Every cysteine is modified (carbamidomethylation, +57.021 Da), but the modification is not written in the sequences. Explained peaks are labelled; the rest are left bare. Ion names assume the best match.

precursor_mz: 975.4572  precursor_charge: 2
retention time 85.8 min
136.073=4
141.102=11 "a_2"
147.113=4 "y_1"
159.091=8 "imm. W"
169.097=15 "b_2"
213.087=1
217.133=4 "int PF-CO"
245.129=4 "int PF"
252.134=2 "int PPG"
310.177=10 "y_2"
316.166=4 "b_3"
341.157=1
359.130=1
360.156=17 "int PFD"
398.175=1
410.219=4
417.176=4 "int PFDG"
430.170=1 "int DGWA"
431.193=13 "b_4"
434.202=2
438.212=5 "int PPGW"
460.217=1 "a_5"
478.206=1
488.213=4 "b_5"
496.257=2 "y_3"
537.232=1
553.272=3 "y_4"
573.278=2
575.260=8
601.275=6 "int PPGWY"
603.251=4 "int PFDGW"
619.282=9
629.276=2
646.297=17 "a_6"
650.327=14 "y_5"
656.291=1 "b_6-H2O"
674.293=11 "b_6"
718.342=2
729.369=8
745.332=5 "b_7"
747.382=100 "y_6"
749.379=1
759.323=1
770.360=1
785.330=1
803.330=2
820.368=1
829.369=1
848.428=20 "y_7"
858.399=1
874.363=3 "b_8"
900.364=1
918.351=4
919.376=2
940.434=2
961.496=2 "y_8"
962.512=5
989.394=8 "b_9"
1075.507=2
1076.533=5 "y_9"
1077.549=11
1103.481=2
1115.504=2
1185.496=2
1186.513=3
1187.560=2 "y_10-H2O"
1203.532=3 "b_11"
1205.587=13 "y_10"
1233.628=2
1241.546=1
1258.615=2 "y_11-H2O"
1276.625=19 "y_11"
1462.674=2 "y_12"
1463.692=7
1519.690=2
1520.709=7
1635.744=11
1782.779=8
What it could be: {"APFDGWAEDITPPGWYK": 0.99}
Mods: none
Chemical formula: C94H124N20O26
Theoretical neutral mass: 1948.8996 Da
Intensity explained: 73%
Bond coverage: 15 of 16
Measured neutral mass: 1948.900 Da
Residues the ladder does not order: A1-P2

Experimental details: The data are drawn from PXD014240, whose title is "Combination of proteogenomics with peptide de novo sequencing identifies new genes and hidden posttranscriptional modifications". Sample from Sordaria macrospora. Sample conditions: strain: R19027 (wild type); genotype: wild type; genome: PRJNA391581; material: mycelium; time: 7 days; medium: BMM liquid medium; method: trypsin digestion, pH 8. Digestion: trypsin.